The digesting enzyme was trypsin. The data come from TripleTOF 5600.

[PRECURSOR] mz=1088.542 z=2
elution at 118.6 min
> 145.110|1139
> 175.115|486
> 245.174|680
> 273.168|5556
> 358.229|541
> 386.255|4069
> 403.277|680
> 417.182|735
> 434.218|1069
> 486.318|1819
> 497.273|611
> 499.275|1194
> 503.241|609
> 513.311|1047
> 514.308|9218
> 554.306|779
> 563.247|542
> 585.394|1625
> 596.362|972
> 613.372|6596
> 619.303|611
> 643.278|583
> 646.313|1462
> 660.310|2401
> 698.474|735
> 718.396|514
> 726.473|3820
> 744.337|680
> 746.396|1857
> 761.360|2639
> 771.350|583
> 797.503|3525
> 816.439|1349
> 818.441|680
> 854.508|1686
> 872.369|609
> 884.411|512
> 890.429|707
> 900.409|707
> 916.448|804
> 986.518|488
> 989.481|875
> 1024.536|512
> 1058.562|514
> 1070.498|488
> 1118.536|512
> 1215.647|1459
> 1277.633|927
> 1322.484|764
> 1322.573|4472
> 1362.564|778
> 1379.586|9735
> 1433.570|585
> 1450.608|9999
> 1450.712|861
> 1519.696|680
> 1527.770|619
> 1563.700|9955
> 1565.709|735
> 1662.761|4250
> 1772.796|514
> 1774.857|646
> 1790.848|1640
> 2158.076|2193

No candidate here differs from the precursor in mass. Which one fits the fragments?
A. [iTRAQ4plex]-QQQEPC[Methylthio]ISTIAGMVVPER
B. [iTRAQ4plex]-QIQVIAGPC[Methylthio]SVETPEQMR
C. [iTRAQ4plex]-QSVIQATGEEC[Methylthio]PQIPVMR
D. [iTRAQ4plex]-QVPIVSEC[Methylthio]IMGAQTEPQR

The answer is [iTRAQ4plex]-QIQVIAGPC[Methylthio]SVETPEQMR, option B. Totals of matched b and y ions: 1 for A, 17 for B, 4 for C and 1 for D.

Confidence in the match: 99%
Annotated peaks:
434.218 → y3 +QMR
660.310 → y5 +PE
761.360 → y6 +T
989.481 → y8 +VE
1322.573 → y11 +PC[Methylthio]S
1379.586 → y12 +G
1450.608 → y13 +A
1563.700 → y14 +I
1662.761 → y15 +V
1790.848 → y16 +Q
273.168 → b1 +[iTRAQ4plex]-Q
386.255 → b2 +I
514.308 → b3 +Q
613.372 → b4 +V
726.473 → b5 +I
797.503 → b6 +A
854.508 → b7 +G
643.278 → y5-NH3
744.337 → y6-NH3
1362.564 → y12-NH3
1433.570 → y13-NH3
1772.796 → y16-H2O
596.362 → b4-NH3
245.174 → a1
486.318 → a3
145.110 → whole tag